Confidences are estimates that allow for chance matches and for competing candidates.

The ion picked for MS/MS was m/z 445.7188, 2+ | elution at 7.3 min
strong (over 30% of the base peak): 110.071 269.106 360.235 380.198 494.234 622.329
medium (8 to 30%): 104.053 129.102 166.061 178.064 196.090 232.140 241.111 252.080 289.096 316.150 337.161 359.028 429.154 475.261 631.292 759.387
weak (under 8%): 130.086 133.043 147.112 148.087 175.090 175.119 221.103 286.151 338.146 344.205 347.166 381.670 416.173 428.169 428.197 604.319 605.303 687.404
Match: MHFDGRK
Match probability: 0.99
Molecular formula: C38H59N13O10S | Calculated monoisotopic mass: 889.4229 Da | Error: +0.2 ppm | Source protein: Striated muscle preferentially expressed protein kinase (SPEG, Q15772) | Residues the ladder does not order: G5-R6
What each peak is: immonium M (104.053) | immonium H (110.071) | y1-H2O (129.102) | y1-NH3 (130.086) | y1 (147.112) | a2 (241.111) | b2 (269.106) | y3 (360.235) | y6++ (380.198) | b3 (416.173) | y4 (475.261) | y5-H2O (604.319) | y5-NH3 (605.303) | y5 (622.329) | y6 (759.387)

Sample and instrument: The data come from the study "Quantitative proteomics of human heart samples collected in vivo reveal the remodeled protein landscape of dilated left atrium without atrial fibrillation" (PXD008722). Organism of origin: Homo sapiens. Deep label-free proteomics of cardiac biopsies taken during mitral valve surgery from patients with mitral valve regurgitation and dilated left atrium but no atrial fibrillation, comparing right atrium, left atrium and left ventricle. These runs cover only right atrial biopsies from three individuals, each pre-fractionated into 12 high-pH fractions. The sample: material: right atrium biopsy; clinical group: mitral valve regurgitation; fraction: 1. Proteins were subjected to digestion with trypsin. For these measurements the instrument was Q Exactive and fragmentation was done by HCD.